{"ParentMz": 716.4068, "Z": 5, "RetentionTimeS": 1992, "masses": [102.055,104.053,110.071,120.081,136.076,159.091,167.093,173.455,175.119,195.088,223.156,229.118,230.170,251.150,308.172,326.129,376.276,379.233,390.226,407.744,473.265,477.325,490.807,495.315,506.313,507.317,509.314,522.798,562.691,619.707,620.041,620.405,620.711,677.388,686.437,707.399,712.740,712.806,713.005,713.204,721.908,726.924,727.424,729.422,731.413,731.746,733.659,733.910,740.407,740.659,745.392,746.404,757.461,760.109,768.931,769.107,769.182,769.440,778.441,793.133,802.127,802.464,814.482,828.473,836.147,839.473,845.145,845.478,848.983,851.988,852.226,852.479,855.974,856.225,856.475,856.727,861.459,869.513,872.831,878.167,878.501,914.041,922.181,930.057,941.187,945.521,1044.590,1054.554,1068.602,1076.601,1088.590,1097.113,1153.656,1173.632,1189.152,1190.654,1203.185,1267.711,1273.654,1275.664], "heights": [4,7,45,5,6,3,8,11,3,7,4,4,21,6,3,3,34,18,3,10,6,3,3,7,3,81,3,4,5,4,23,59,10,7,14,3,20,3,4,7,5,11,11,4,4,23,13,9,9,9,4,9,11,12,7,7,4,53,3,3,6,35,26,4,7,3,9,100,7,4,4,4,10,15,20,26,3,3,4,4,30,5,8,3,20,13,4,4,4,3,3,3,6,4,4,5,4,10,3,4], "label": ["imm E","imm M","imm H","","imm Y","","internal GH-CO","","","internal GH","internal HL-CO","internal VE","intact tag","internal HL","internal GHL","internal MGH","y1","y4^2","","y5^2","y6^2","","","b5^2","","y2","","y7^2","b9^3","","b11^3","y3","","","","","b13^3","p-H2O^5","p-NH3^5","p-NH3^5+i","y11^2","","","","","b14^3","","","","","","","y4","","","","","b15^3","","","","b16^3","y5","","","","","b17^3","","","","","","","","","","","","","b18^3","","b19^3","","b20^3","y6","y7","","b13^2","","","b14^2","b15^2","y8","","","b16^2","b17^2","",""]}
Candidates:
1) [TMT6plex]-MGLTK[TMT6plex]PLK[TMT6plex]EGDYDGLVEVMGHLMK[TMT6plex]	0.99
Calculated monoisotopic mass: 3576.9893 Da
Mass error: +2.3 ppm
Explained intensity: 68%
Bond coverage: 14 of 23
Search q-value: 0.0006
Observed mass: 3576.998 Da
Order taken from the database: M1-K5, P6-E9, G10-D11, Y12-D13

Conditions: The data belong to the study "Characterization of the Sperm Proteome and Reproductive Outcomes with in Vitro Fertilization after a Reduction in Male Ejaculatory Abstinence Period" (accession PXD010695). organism=Homo sapiens. Conditions of this sample: material: sperm from semen; clinical group: normal. Proteins were proteolysed with trypsin. Instrument: Orbitrap Fusion, HCD.